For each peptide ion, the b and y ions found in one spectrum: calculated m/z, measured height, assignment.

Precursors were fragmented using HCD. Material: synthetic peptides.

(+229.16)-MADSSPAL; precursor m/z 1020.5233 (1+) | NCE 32
203.139 / 1% "y2"
300.192 / 13% "y3"
361.211 / 31% "b1"
387.224 / 2% "y4"
432.248 / 22% "b2"
547.275 / 100% "b3"
634.307 / 50% "b4"
721.339 / 73% "b5"
818.392 / 4% "b6"
889.429 / 16% "b7"

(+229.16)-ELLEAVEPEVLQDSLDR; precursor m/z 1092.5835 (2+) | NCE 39
175.119 / 64% "y1"
290.146 / 4% "y2"
359.213 / 100% "b1"
403.230 / 4% "y3"
472.297 / 80% "b2"
490.262 / 93% "y4"
585.381 / 50% "b3"
605.289 / 8% "y5"
714.424 / 80% "b4"
733.348 / 7% "y6"
785.461 / 70% "b5"
846.432 / 7% "y7"
884.529 / 40% "b6"
945.500 / 12% "y8"
1013.572 / 46% "b7"
1074.543 / 2% "y9"
1110.624 / 2% "b8"
1171.595 / 51% "y10"
1239.667 / 5% "b9"
1300.638 / 15% "y11"
1338.735 / 3% "b10"
1399.706 / 11% "y12"
1470.743 / 16% "y13"
1599.786 / 7% "y14"
1712.870 / 6% "y15"
1825.954 / 3% "y16"

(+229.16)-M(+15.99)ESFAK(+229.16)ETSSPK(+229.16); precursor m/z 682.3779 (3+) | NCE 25
473.328 / 67% "y2"
560.361 / 33% "y3"
584.825 / 33% "b6 2+"
617.874 / 33% "y7 2+"
647.393 / 67% "y4"
649.347 / 100% "b7 2+"
653.393 / 33% "y8 2+"
699.871 / 67% "b8 2+"
743.387 / 33% "b9 2+"
748.440 / 67% "y5"
770.443 / 67% "y10 2+"
786.903 / 100% "b10 2+"
834.964 / 67% "y11 2+"

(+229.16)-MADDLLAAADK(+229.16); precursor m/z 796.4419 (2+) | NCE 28
361.211 / 16% "b1"
376.276 / 100% "y1"
432.248 / 12% "b2"
491.303 / 16% "y2"
547.275 / 55% "b3"
562.340 / 22% "y3"
633.377 / 25% "y4"
662.302 / 66% "b4"
704.414 / 33% "y5"
775.386 / 27% "b5"
817.498 / 18% "y6"
888.470 / 36% "b6"
930.582 / 40% "y7"
959.507 / 23% "b7"
1030.544 / 17% "b8"
1045.609 / 36% "y8"
1101.581 / 11% "b9"
1160.636 / 9% "y9"
1216.608 / 44% "b10"
1231.673 / 15% "y10"

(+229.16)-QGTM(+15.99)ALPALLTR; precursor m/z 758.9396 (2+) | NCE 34
175.119 / 71% "y1"
358.229 / 100% "b1"
415.250 / 29% "b2"
516.298 / 29% "b3"
670.425 / 57% "y6"
734.370 / 29% "b5"
847.455 / 43% "b6"
854.546 / 29% "y8"

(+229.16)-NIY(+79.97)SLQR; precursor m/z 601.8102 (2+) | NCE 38
175.119 / 100% "y1"
303.178 / 24% "y2"
344.213 / 39% "b1"
416.262 / 5% "y3"
457.297 / 24% "b2"
503.294 / 6% "y4"
700.327 / 11% "b3"
746.323 / 6% "y5"
787.359 / 20% "b4"
859.407 / 7% "y6"
900.443 / 12% "b5"
1028.502 / 12% "b6"

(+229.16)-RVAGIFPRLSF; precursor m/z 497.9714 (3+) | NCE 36
166.086 / 20% "y1"
193.639 / 15% "b1 2+"
243.174 / 2% "b2 2+"
253.118 / 14% "y2"
278.692 / 3% "b3 2+"
307.203 / 13% "b4 2+"
310.182 / 5% "y5 2+"
363.745 / 15% "b5 2+"
383.716 / 2% "y6 2+"
386.271 / 2% "b1"
437.279 / 61% "b6 2+"
485.805 / 7% "b7 2+"
522.303 / 5% "y4"
563.856 / 2% "b8 2+"
613.398 / 9% "b4"
619.356 / 100% "y5"
726.482 / 14% "b5"
766.425 / 48% "y6"
873.551 / 13% "b6"
879.509 / 6% "y7"
936.530 / 13% "y8"
970.604 / 1% "b7"
1007.567 / 9% "y9"
1106.636 / 5% "y10"